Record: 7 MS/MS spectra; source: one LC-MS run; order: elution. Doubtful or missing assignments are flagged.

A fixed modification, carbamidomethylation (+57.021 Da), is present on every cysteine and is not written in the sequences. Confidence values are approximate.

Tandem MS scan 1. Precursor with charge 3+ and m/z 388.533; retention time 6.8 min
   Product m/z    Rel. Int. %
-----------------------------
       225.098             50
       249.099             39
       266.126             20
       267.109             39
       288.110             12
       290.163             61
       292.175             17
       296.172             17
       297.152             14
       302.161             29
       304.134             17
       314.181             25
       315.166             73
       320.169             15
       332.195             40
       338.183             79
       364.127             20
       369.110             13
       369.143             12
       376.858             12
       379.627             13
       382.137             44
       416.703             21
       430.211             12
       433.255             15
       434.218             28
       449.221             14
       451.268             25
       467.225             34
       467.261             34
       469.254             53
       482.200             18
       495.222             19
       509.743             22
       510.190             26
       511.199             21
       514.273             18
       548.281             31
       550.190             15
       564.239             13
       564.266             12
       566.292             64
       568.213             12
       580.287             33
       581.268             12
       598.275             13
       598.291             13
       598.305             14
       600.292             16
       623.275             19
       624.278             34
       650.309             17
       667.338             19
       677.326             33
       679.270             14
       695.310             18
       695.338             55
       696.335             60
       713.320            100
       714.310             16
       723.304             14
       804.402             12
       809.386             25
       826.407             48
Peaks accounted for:
225.10 → b_2
249.10 → int EH-H2O
266.13 → int HQ
267.11 → int EH
314.18 → y_3-H2O
315.17 → y_3-NH3
320.17 → b_3-H2O
332.20 → y_3
338.18 → b_3
364.13 → int DEH-H2O
382.14 → int DEH
416.70 → b_7^2+
433.26 → b_4-H2O
451.27 → b_4
469.25 → y_4
495.22 → int LDEH
548.28 → b_5-H2O
566.29 → b_5
580.29 → y_5-H2O
581.27 → y_5-NH3
598.29 → y_5
667.34 → a_6
677.33 → b_6-H2O
695.31 → y_6-H2O
695.34 → b_6
713.32 → y_6
809.39 → y_7-NH3
826.41 → y_7
Leading candidate: HSLLDEHQGK (99%)
Molecular formula: C49H78N16O17; Precursor neutral mass: 1162.577 Da; Order not fixed by the main ion series: H1-S2, Q8-K10

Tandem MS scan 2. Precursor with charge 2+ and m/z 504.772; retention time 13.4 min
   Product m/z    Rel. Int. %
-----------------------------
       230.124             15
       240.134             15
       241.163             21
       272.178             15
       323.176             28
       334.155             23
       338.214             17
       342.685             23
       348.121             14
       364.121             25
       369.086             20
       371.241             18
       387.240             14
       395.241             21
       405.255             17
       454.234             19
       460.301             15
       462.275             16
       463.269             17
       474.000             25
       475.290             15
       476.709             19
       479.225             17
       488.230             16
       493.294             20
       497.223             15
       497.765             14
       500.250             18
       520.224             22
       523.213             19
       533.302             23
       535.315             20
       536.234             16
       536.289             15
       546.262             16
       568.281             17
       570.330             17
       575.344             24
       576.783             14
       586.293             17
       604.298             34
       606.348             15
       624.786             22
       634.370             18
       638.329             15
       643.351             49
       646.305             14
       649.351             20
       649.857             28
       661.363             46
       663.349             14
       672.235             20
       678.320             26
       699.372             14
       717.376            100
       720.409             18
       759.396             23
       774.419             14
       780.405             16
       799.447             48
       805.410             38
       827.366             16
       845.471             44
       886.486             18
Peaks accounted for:
387.24 → b_3-H2O
405.26 → b_3
586.29 → y_5-H2O
604.30 → y_5
699.37 → y_6-H2O
717.38 → y_6
845.47 → y_7
Leading candidate: YKLNVDEK (85%); else another sequence or form (15%)
Molecular formula: C45H73N11O15; Precursor neutral mass: 1007.529 Da; Order not fixed by the main ion series: N4-K8

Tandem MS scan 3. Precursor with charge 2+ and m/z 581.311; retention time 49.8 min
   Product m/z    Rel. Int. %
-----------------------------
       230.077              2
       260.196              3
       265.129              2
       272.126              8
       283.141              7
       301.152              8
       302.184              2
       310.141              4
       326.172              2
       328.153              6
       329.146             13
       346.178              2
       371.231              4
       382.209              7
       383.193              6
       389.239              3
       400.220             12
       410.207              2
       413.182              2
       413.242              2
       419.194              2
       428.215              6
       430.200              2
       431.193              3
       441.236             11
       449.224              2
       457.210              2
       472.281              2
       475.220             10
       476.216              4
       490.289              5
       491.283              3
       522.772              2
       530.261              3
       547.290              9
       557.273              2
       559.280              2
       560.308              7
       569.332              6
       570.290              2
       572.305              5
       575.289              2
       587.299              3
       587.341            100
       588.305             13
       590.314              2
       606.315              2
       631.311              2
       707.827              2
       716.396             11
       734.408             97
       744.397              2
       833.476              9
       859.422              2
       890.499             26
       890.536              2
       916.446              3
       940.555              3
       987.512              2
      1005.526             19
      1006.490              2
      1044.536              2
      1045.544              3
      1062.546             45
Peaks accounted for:
230.08 → int GDG
260.20 → y_2
272.13 → b_3
301.15 → a_4
310.14 → int PTE-H2O
328.15 → int PTE
329.15 → b_4
346.18 → int FPT
371.23 → y_3-H2O
389.24 → y_3
400.22 → a_5
410.21 → b_5-H2O
419.19 → int DGVF
428.22 → b_5
441.24 → int PTEL
472.28 → y_4-H2O
475.22 → int FPTE
490.29 → y_4
522.77 → y_10-H2O^2+
547.29 → a_6
557.27 → b_6-H2O
569.33 → y_5-H2O
572.31 → parent-H2O^2+
575.29 → b_6
587.34 → y_5
716.40 → y_6-H2O
734.41 → y_6
833.48 → y_7
890.50 → y_8
987.51 → y_9-H2O
1005.53 → y_9
1044.54 → y_10-H2O
1062.55 → y_10
Leading candidate: VGDGVFPTELK (99%)
Molecular formula: C53H84N12O17; Precursor neutral mass: 1160.607 Da; Order not fixed by the main ion series: L10-K11

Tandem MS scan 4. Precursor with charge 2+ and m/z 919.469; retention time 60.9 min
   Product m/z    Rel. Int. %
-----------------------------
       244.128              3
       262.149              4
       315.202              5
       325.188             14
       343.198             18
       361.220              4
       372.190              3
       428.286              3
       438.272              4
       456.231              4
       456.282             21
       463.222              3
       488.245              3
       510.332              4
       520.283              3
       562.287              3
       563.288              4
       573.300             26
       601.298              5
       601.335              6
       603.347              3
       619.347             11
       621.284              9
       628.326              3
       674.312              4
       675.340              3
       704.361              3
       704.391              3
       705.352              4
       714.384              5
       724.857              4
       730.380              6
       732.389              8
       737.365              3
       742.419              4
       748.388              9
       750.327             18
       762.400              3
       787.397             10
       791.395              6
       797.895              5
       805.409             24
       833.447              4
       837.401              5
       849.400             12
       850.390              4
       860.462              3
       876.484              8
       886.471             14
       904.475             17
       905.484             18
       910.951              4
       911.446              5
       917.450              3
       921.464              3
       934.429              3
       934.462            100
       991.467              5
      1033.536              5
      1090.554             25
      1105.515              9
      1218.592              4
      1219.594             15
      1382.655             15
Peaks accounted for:
262.15 → y_2
361.22 → y_3
573.30 → y_5
601.30 → y_11-H2O^2+
601.34 → b_6-H2O
619.35 → b_6
724.86 → y_13-NH3^2+
730.38 → b_7-H2O
748.39 → b_7
787.40 → b_8-H2O
805.41 → b_8
837.40 → y_7
876.48 → a_9
886.47 → b_9-H2O
904.48 → b_9
905.48 → b_9 iso1
910.95 → parent-NH3^2+
911.45 → parent-NH3^2+ iso1
934.46 → y_8
1033.54 → y_9
1090.55 → y_10
1219.59 → y_11
Leading candidate: ATTVVFEGVPTYPDVSR (98%)
Molecular formula: C83H128N20O27; Precursor neutral mass: 1836.923 Da; Order not fixed by the main ion series: A1-F6, T11-Y12, P13-D14, S16-R17

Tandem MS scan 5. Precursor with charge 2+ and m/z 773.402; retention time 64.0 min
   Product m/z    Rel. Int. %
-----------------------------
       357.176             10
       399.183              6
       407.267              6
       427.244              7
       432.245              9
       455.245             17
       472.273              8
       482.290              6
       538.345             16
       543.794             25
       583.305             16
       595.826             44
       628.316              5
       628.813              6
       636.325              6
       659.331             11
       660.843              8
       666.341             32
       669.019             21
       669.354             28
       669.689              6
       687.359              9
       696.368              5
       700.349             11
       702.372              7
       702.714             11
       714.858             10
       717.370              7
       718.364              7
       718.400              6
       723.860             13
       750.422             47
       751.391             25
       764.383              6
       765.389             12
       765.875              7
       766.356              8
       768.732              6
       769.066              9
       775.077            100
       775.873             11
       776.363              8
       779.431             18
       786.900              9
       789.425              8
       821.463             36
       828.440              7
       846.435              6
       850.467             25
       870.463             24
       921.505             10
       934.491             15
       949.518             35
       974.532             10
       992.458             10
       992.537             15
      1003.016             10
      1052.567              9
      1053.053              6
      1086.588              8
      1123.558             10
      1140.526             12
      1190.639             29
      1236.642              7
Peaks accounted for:
407.27 → y_3
659.33 → y_10^2+
700.35 → b_6
714.86 → y_11-H2O^2+
723.86 → y_11^2+
764.38 → parent-H2O^2+
828.44 → y_6-H2O
846.44 → y_6
974.53 → y_7
992.46 → b_8
Leading candidate: VEIDDKEYFIFK (90%)
Molecular formula: C74H108N14O22; Precursor neutral mass: 1544.789 Da; Order not fixed by the main ion series: I3-D5, E7-Y8, I10-K12

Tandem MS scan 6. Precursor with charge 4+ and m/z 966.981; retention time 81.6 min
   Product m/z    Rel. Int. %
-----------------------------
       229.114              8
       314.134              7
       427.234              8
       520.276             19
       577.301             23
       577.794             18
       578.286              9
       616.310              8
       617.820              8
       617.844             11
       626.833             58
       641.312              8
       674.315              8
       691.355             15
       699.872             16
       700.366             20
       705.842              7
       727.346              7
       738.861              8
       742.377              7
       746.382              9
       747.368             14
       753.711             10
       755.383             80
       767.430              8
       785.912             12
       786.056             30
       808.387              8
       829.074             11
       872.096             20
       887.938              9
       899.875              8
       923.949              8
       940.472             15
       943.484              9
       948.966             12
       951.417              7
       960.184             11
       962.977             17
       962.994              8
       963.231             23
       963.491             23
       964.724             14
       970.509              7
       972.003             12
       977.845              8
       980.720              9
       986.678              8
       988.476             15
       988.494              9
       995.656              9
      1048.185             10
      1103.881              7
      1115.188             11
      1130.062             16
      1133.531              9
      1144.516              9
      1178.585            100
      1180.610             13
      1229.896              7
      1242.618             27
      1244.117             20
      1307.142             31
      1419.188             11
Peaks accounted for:
520.28 → b_10^2+
577.30 → b_11^2+
617.82 → b_12-H2O^2+
626.83 → b_12^2+
691.36 → b_13^2+
746.38 → b_14-H2O^2+
753.71 → y_19^3+
755.38 → b_14^2+
786.06 → y_20^3+
940.47 → b_9
1130.06 → y_19^2+
1178.59 → y_20^2+
1242.62 → y_21^2+
1307.14 → y_22^2+
Leading candidate: VEGKPNDVTVNVEQPATLECTFSGFPKPEITWFK (60%); else another sequence or form (40%)
Precursor neutral mass: 3863.895 Da

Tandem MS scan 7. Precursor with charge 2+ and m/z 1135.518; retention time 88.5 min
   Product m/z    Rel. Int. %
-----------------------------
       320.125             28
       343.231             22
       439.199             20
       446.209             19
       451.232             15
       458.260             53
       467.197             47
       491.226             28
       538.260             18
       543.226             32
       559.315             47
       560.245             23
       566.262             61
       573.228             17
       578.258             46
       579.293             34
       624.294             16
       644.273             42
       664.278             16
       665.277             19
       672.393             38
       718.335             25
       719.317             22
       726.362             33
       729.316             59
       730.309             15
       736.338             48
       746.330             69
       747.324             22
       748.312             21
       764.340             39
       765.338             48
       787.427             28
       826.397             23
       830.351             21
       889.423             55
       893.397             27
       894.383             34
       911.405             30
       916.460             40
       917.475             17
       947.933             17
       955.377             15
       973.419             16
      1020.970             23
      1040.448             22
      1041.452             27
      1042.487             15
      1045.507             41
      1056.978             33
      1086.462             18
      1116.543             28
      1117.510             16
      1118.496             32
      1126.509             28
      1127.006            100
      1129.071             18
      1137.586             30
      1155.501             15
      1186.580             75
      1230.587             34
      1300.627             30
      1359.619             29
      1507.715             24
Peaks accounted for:
343.23 → y_3
458.26 → y_4
491.23 → b_5
559.32 → y_5
560.25 → b_6-H2O
578.26 → b_6
672.39 → y_6
736.34 → a_7
746.33 → b_7-H2O
764.34 → b_7
787.43 → y_7
893.40 → b_8-H2O
894.38 → b_8-NH3
911.41 → b_8
916.46 → y_8
1020.97 → y_17^2+
1040.45 → b_9
1041.45 → b_9 iso1
1045.51 → y_9
1116.54 → y_10
1126.51 → parent-H2O^2+
1127.01 → parent-NH3^2+
1230.59 → y_11
1359.62 → y_12
Leading candidate: ASAFNSWFENAEEDLTDPVK (99%)
Molecular formula: C101H144N24O36; Precursor neutral mass: 2269.021 Da; Order not fixed by the main ion series: A1-A3, F4-N5, P18-K20

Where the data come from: Taxonomy: Adineta vaga. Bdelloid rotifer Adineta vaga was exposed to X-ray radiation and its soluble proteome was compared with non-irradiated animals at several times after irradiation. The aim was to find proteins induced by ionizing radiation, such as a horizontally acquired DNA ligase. Recorded for this sample: material: whole animal soluble protein extract. Digested with trypsin. Instrument for these spectra: timsTOF Pro.